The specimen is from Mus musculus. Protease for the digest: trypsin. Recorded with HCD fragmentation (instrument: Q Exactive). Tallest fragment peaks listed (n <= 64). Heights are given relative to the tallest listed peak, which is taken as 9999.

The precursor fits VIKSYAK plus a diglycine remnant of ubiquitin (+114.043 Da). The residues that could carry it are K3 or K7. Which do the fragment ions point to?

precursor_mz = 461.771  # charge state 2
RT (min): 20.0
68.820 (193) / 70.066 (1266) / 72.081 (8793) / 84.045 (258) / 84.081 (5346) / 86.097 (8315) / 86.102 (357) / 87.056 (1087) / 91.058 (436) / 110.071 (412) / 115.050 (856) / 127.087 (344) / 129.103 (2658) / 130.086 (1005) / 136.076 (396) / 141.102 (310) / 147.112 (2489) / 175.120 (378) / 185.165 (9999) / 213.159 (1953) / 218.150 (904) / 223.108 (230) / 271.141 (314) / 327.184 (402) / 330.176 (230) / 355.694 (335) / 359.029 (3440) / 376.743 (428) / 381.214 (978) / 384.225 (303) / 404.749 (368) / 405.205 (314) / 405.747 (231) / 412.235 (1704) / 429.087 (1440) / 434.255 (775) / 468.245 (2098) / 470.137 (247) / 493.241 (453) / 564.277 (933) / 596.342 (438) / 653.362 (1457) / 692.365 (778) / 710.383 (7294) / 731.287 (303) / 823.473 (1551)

It is on K3, making the peptide VIK(gg)SYAK. Fits K3, not K7: y1 at 147.112, y3 at 381.214 and y4 at 468.245.

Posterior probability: 0.99
Peak annotations: 185.165 is a2, 72.081 is V immonium, 86.097 is L/I immonium, 710.383 is y5, 84.081 is K-NH3 immonium, 129.103 is y1-H2O, 147.112 is y1, 468.245 is y4, 213.159 is b2, 412.235 is y6++, 823.473 is y6, 130.086 is y1-NH3, 381.214 is y3, 564.277 is int(K(gg)SYA), 218.150 is y2, 692.365 is y5-H2O, 493.241 is int(K(gg)SY), 136.076 is Y immonium, 355.694 is y5++, 330.176 is int(K(gg)S)